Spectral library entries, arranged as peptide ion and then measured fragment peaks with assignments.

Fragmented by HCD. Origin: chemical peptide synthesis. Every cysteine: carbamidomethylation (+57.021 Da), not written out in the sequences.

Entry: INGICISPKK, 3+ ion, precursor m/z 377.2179
129.102	1	y1-H2O
133.043	1	imm C(cam)
143.118	1	?
147.113	2	y1
226.155	2	int. PK
229.119	1	?
240.134	1	?
258.145	3	?
275.208	1	y2
286.139	3	?
313.188	1	int. SPK
366.708	5	y6 2+
371.543	2	p-NH3 3+
372.261	7	y3
423.250	5	y7 2+
446.171	3	?
451.760	11	y8 2+
459.293	11	y4
468.246	1	?
500.269	14	y9-NH3 2+
508.784	3	y9 2+
509.274	100	?
531.260	1	?
559.255	3	?
572.377	7	y5
646.289	2	?
732.408	16	y6
Reliability: confident, 99%

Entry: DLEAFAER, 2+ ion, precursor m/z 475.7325
102.055	2	imm E
120.081	6	imm F
136.075	3	?
175.119	7	y1
183.077	1	int. EA-H2O
183.113	4	?
201.087	3	int. EA
201.123	100	a2
207.112	2	?
211.108	1	b2-H2O
215.138	1	int. LE-CO
229.118	42	b2
235.108	2	?
243.134	2	int. LE
249.160	3	?
261.636	5	y4 2+
304.161	4	y2
330.147	3	?
340.152	3	b3-H2O
358.161	15	b3
375.198	17	y3
394.220	1	?
401.182	1	?
418.220	1	y7 2+
423.207	1	?
429.197	4	b4
466.733	2	?
467.758	2	?
522.267	32	y4
574.801	2	?
575.303	3	?
593.304	62	y5
656.339	2	?
704.335	7	y6-H2O
715.405	2	?
722.347	76	y6
787.429	2	?
845.415	2	?
Reliability: confident, 99%

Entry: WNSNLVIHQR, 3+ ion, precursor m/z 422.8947
110.071	8	imm H
130.065	14	?
132.081	16	?
141.102	3	?
156.102	5	?
157.061	3	?
157.076	2	?
158.092	2	y1-NH3
159.092	65	imm W
160.076	2	?
166.061	2	?
169.075	2	?
170.060	59	?
174.087	6	?
175.119	22	y1
183.113	5	?
184.073	2	?
185.055	2	?
185.071	2	?
185.165	3	?
187.087	8	?
200.139	4	?
201.123	100	?
202.082	27	?
214.097	8	?
215.139	5	?
220.622	12	y3 2+
228.134	2	?
229.117	16	?
239.081	4	?
243.133	5	?
246.156	21	?
249.098	2	?
251.150	4	?
266.124	4	?
270.144	2	?
277.164	9	y4 2+
281.088	3	?
284.102	10	b2-NH3
286.151	4	y2-NH3
298.114	2	int. NSN-H2O
299.097	5	?
303.177	16	y2
309.166	3	?
315.166	11	int. SNL
316.125	7	int. NSN
326.698	3	y5 2+
327.201	3	int. NLV
353.123	2	?
354.104	2	?
356.121	2	?
367.856	2	?
369.212	2	?
371.135	2	b3-NH3
375.197	15	?
379.205	2	?
383.241	3	y6 2+
383.736	2	?
384.186	2	?
388.168	2	?
401.213	2	?
405.204	2	?
411.544	2	?
412.183	3	?
414.233	3	int. SNLV
417.550	2	?
429.210	6	int. NSNL
440.159	2	?
440.235	50	y3
466.229	2	?
468.153	5	?
475.270	2	?
483.778	4	y8 2+
485.178	12	b4-NH3
486.175	2	?
486.237	2	?
489.264	2	?
502.208	2	b4
504.241	38	?
532.284	5	y9-NH3 2+
536.293	4	y4-NH3
540.801	2	y9 2+
553.320	79	y4
555.315	3	?
563.307	4	?
570.268	4	?
581.232	4	?
598.263	13	b5-NH3
600.298	4	?
617.324	97	?
635.361	3	y5-NH3
652.389	39	y5
662.372	9	?
740.395	2	?
765.472	12	y6
775.432	2	?
862.480	2	?
879.515	6	y7
890.492	2	?
977.527	2	?
Reliability: confident, 99%

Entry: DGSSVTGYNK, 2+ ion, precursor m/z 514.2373
103.248	3	?
110.071	11	?
129.102	23	y1-H2O
136.075	4	imm Y
145.061	21	a2
147.076	4	?
147.112	14	y1
173.055	21	b2
173.128	12	?
181.488	4	?
195.648	5	?
209.169	7	?
215.067	8	?
226.117	11	?
232.093	11	a3
242.077	14	b3-H2O
260.087	12	b3
261.156	31	y2
283.102	10	?
301.115	8	?
311.099	22	?
329.108	18	b4-H2O
358.327	7	?
424.221	10	y3
440.131	7	?
447.720	8	y9-H2O 2+
465.111	8	?
481.238	37	y4
482.232	15	?
504.744	10	?
582.287	100	y5
587.141	8	?
599.294	10	?
638.507	8	?
681.361	56	y6
682.353	13	?
693.271	8	?
704.095	8	?
710.033	8	?
760.403	12	?
768.390	34	y7
855.420	17	y8
912.425	8	?
1010.104	8	?
Reliability: confident, 99%

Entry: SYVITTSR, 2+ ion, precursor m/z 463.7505
110.071	5	?
112.087	1	imm R-NH3
120.081	1	?
136.076	12	imm Y
143.118	1	?
158.092	3	y1-NH3
160.076	1	?
175.119	12	y1
178.086	8	?
185.092	1	int. TT-H2O
185.165	8	int. VI-CO
189.087	1	int. TS
201.123	2	?
202.120	1	?
203.103	2	int. TT
213.159	3	int. VI
215.139	1	int. IT
223.107	100	a2
235.143	3	?
245.124	8	y2-NH3
249.124	1	?
251.102	35	b2
262.150	3	y2
298.177	2	?
301.170	1	?
328.161	1	?
346.172	5	y3-NH3
349.696	1	?
350.171	4	b3
358.210	2	?
363.199	5	y3
402.211	1	?
406.735	2	?
420.218	4	?
429.211	1	?
446.236	2	y4-H2O
447.218	4	y4-NH3
533.303	2	?
552.281	1	?
559.318	3	y5-H2O
560.310	2	?
577.330	43	y5
601.328	3	?
632.373	2	?
658.388	2	y6-H2O
659.383	1	?
660.402	1	?
676.398	37	y6
698.385	2	?
715.411	5	?
Reliability: confident, 98%

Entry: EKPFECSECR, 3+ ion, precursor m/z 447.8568
116.017	13	?
120.081	5	imm F
129.066	2	?
129.102	14	?
130.050	7	?
133.043	23	imm C(cam)
147.113	3	?
175.119	4	y1
199.071	3	int. SE-H2O
217.083	3	int. SE
217.133	4	int. PF-CO
222.124	3	?
223.595	3	y3-H2O 2+
228.634	6	?
232.600	2	y3 2+
240.134	25	b2-H2O
245.129	4	int. PF
267.110	3	y4-H2O 2+
272.071	3	int. EC-H2O
276.116	12	y4 2+
290.081	3	int. EC
293.155	8	?
301.622	4	?
307.152	19	b5-H2O 2+
315.665	4	?
316.158	2	b5 2+
335.149	39	y2
337.187	3	b3-H2O
341.663	4	?
347.125	7	y5-H2O 2+
351.167	4	?
356.131	34	y5 2+
364.166	5	?
369.174	2	?
373.170	6	?
373.667	3	?
374.171	10	int. PFE
376.173	4	?
385.178	9	?
387.163	5	b6-H2O 2+
387.671	2	?
393.506	3	?
399.510	18	?
405.214	2	?
405.513	58	?
407.683	2	?
411.516	3	?
411.644	3	y6-H2O 2+
416.687	3	?
420.652	5	y6 2+
422.207	2	?
429.843	2	?
430.175	3	?
435.548	3	?
435.845	8	?
438.731	2	?
439.237	2	?
441.225	11	?
441.554	14	?
441.879	8	?
442.196	5	?
446.183	6	y3-H2O
456.263	4	?
464.192	53	y3
484.255	43	b4-H2O
488.204	5	?
494.187	2	y7 2+
499.282	2	?
502.270	3	b4
506.207	2	?
533.214	11	y4-H2O
533.708	6	y8-H2O 2+
534.205	10	int. PFEC
542.712	38	y8 2+
548.813	3	?
551.224	100	y4
553.222	5	?
585.305	3	?
588.278	2	?
588.782	2	?
595.287	9	?
596.273	3	?
597.285	2	?
602.233	7	?
606.755	5	y9 2+
612.314	5	?
613.298	45	b5-H2O
622.266	2	?
630.325	18	?
631.319	9	?
632.309	2	?
682.318	6	?
693.245	3	y5-H2O
694.231	4	y5-NH3
711.255	37	y5
755.312	2	?
773.329	9	b6-H2O
840.298	3	y6
842.353	2	?
860.361	3	b7-H2O
Reliability: confident, 99%